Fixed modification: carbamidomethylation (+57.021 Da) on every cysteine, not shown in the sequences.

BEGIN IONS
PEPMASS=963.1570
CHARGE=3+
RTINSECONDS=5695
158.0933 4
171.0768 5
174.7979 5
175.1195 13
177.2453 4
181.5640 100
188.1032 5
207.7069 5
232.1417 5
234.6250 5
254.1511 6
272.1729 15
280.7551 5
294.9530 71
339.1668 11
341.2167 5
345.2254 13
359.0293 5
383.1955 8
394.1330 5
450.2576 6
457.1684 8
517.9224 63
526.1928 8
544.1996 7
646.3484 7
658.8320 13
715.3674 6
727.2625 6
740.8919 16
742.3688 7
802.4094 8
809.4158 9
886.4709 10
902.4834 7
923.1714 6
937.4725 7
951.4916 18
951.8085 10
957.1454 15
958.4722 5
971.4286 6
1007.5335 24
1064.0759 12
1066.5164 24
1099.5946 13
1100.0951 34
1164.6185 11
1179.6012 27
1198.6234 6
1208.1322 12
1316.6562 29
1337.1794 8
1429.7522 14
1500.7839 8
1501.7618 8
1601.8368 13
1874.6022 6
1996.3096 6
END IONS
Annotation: 175.12 y1 +R | 345.23 y3 +GL | 646.35 y6 +ATE | 809.42 y7 +Y | 937.47 y8 +Q | 1066.52 y9 +E | 1179.60 y10 +L | 1316.66 y11 +H | 658.83 y11^2 | 1429.75 y12 +L | 715.37 y12^2 | 1500.78 y13 +A | 1601.84 y14 +T | 886.47 y15^2 +K[Acetyl] | 1007.53 y17^2 +LE | 1064.08 y18^2 +I | 1099.59 y19^2 +A | 158.09 y1-NH3 | 1198.62 y21-H2O^2 | 457.17 b5-NH3 | 544.20 b6-NH3 | 188.10 a2 | 957.15 parent-H2O^3 | 1100.10 y19^2+i
Proposed sequence: QSGSNSEAILEK[Acetyl]TALHLEQYATEGLR, probability 0.99
Calculated monoisotopic mass: 2886.4359 Da
Precursor mass error: +4.6 ppm
Measured neutral mass: 2886.449 Da
Residues whose order the peaks leave open: Q1-E7, L10-E11, A21-E23, G24-L25

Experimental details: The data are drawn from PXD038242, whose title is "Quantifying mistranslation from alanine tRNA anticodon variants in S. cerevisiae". organism=Saccharomyces cerevisiae. Experimental condition: material: cells; medium: medium lacking leucine and uracil. Peptides were generated by digestion with trypsin. Spectra were recorded on Orbitrap Eclipse using HCD fragmentation.